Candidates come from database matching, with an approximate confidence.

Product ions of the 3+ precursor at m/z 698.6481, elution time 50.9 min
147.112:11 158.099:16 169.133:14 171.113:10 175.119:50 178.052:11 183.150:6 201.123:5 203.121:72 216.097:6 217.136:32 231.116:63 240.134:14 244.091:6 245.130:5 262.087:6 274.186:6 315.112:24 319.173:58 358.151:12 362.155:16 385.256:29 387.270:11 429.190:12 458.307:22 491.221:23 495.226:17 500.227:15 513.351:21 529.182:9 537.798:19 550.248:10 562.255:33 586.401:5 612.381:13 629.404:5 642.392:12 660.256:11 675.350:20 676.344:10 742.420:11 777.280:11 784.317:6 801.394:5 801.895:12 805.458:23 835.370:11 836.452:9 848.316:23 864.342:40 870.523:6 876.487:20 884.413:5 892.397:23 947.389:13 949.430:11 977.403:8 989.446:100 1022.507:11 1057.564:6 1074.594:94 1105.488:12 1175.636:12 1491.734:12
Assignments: 175.119 [y1], 319.173 [y3], 491.221 [y5], 562.255 [y6], 675.350 [y7], 835.370 [y8], 892.397 [y9], 989.446 [y10], 495.226 [y10 2+], 358.151 [b3], 429.190 [b4], 500.227 [b5], 660.256 [b6], 864.342 [b8], 1105.488 [b10], 550.248 [y11-H2O 2+], 244.091 [internal AGD], 315.112 [internal PGC(cam)]
Peptide: YGHAAC(cam)FGLQPGC(cam)LAGDGSR 99%
Elemental formula: C88H132N28O28S2 | Monoisotopic mass: 2092.9207 Da | Mass error: +0.8 ppm | Cleavages seen: 13 of 19 | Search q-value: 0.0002 | Source protein: Peptidase M3A/M3B catalytic domain-containing protein (DPMN_137529, A0A9D4G236)
Probable co-eluting peptide: MVMIQDSNTPTAYEKPLR (3+), giving 231.116 [b2], 362.155 [b3], 385.256 [y3], 513.351 [y4], 642.392 [y5], 805.458 [y6], 1074.594 [y9], 1175.636 [y10]

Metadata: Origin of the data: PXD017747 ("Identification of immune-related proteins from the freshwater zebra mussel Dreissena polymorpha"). Origin (species): Dreissena polymorpha. Protease: trypsin. The instrument was Q Exactive HF.